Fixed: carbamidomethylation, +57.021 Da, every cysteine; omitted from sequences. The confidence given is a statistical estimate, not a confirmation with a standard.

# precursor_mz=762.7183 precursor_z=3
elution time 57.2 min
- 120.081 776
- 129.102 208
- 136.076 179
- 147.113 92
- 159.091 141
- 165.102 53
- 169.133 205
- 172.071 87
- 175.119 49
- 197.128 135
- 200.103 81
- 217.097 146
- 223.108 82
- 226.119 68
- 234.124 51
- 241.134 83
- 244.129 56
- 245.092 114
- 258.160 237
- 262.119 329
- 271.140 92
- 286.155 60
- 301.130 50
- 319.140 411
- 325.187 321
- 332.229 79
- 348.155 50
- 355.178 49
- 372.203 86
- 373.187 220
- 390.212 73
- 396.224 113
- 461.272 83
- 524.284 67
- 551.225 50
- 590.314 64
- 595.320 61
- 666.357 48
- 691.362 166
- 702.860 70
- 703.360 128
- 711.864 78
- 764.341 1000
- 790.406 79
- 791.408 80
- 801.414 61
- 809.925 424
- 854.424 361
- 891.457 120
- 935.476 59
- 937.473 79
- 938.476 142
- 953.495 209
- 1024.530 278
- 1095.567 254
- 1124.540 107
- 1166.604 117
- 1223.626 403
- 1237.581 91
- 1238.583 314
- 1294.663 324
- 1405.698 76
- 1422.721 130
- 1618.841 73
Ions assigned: {"147.113": "y1", "332.229": "y3", "461.272": "y4", "590.314": "y5", "691.362": "y6", "854.424": "y7", "953.495": "y8", "1024.530": "y9", "1095.567": "y10", "1166.604": "y11", "1223.626": "y12", "1294.663": "y13", "1422.721": "y14", "711.864": "y14 2+", "1618.841": "y16", "809.925": "y16 2+", "891.457": "y17 2+", "262.119": "b2", "319.140": "b3", "129.102": "y1-H2O", "935.476": "y8-H2O", "1405.698": "y14-NH3", "702.860": "y14-H2O 2+", "801.414": "y16-NH3 2+", "245.092": "b2-NH3", "301.130": "b3-H2O", "234.124": "a2", "169.133": "PV-CO internal", "172.071": "NG internal", "197.128": "PV internal", "200.103": "QA internal", "226.119": "GVS-H2O internal", "244.129": "GVS internal", "271.140": "NGV internal", "325.187": "PVQ internal", "348.155": "SYP internal", "396.224": "PVQA internal", "524.284": "PVQAGA internal", "120.081": "imm(F)", "136.076": "imm(Y)"}
Plausible peptides:
  FNGVSYPVQAGAAAVYTEEGKK, 0.99
Modifications: none; Elemental formula: C103H156N26O33; Calculated mass: 2285.1328 Da; Mass error: +0.1 ppm; Matched intensity: 67%; Cleavages seen: 17 of 21; Neutral mass: 2285.133 Da; Order taken from the database: F1-N2, V4-S5, P7-V8, G20-K21

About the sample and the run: The protease here was trypsin. Tandem mass spectra were obtained on Orbitrap Exploris 480 by means of HCD fragmentation.